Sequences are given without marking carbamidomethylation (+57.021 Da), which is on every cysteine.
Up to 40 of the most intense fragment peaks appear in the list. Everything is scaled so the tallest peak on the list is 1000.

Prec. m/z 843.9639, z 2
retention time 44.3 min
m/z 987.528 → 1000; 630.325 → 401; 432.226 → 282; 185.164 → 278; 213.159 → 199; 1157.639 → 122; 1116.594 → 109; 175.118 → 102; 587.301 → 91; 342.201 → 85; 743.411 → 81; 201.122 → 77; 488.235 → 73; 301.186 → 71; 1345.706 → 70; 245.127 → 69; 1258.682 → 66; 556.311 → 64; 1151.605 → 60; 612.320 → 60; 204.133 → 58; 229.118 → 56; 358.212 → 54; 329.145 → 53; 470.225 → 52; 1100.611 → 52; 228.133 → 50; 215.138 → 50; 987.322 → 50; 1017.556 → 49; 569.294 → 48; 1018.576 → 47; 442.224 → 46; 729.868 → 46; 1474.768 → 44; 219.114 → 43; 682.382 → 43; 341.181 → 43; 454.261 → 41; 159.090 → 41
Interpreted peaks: y2 204.133, y4 432.226, y6 630.325, y7 743.411, y9 987.528, y10 1100.611, y11 1157.639, y12 1258.682, y13 1345.706, y14 1474.768, b2 213.159, b3 342.201, b6 587.301, y6-H2O 612.320, b6-H2O 569.294, a2 185.164, internal VE-CO 201.122, internal VE 229.118, internal PF 245.127, internal IPF 358.212, internal PFLPT 556.311
Sequence: LVESTGIPFLPTPMGK
Reliability: 0.99
Precursor error: +4.2 ppm | Share of listed intensity explained: 75% | Cleavages seen: 10 of 15 | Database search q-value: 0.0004 | Residues the ladder does not order: L1-V2, P8-F9, P11-T12, P13-M14, G15-K16

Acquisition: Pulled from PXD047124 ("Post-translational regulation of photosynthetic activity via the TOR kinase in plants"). organism=Nicotiana benthamiana. The sample: material: leaf; treatment: biotin labelling; time: 30 min; extract: streptavidin enrichment of biotinylated proteins. Peptides were produced with trypsin as the protease. The fragmentation method was HCD, and the measurements were made on Q Exactive.